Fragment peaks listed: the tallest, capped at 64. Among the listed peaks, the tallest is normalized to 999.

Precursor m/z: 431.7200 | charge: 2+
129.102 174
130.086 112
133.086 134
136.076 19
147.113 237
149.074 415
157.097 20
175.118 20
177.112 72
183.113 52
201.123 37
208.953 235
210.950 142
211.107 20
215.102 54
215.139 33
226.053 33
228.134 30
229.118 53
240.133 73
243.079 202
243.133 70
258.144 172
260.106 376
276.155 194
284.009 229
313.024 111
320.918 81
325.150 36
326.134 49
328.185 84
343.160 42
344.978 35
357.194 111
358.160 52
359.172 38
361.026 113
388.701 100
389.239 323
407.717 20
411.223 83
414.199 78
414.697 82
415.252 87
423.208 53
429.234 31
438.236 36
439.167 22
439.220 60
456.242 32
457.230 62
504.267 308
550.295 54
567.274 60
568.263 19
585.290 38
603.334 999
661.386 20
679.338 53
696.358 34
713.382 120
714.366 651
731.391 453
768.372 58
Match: MQVDLEK
ID confidence: 0.99
Mods: none | Theoretical neutral mass: 861.4266 Da | Cleavages seen: 6 of 6 | Neutral mass: 861.425 Da | Residues whose order the peaks leave open: none
Peak labels: 129.102 y1-H2O; 130.086 y1-NH3; 147.113 y1; 201.123 internal-DL-CO; 215.102 internal-VD; 215.139 internal-LE-CO; 228.134 internal-QV; 229.118 internal-DL; 243.079 b2-NH3; 243.133 internal-LE; 258.144 y2-H2O; 260.106 b2; 276.155 y2; 328.185 internal-VDL; 343.160 internal-QVD; 357.194 y6-H2O++; 358.160 internal-DLE; 359.172 b3; 389.239 y3; 423.208 precursor-NH3++; 456.242 internal-QVDL; 457.230 internal-VDLE; 504.267 y4; 603.334 y5; 713.382 y6-H2O; 714.366 y6-NH3; 731.391 y6

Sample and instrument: Sample source (organism): Homo sapiens. Protease for the digest: trypsin. MS/MS fragmentation: HCD.